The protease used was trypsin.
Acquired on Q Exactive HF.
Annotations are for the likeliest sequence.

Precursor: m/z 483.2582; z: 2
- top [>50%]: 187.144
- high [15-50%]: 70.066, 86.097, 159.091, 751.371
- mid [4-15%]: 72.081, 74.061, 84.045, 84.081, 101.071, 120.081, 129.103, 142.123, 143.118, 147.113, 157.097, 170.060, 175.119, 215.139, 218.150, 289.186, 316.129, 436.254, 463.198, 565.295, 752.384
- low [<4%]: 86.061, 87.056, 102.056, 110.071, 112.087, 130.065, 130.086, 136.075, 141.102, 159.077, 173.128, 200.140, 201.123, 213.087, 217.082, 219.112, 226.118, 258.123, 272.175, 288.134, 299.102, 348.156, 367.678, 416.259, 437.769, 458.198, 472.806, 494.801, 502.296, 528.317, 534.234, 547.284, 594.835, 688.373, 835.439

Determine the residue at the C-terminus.
The residue is lysine (K).

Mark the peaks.
147.11,y_1
218.15,y_2
289.19,y_3
436.25,y_4
565.30,y_5
751.37,y_6
215.14,b_2
129.10,y_1-H2O
130.09,y_1-NH3
200.14,y_2-H2O
201.12,y_2-NH3
547.28,y_5-H2O
367.68,y_6-NH3 2+
74.06,a_1
187.14,a_2
219.11,internal FA
288.13,internal WE-CO
316.13,internal WE
348.16,internal EFA
463.20,internal WEF
534.23,internal WEFA
84.05,Imm-E-H2O
84.08,Imm-K-NH3
86.10,Imm-L/I
102.06,Imm-E
120.08,Imm-F
159.09,Imm-W

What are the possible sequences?
TLWEFAAK, 0.99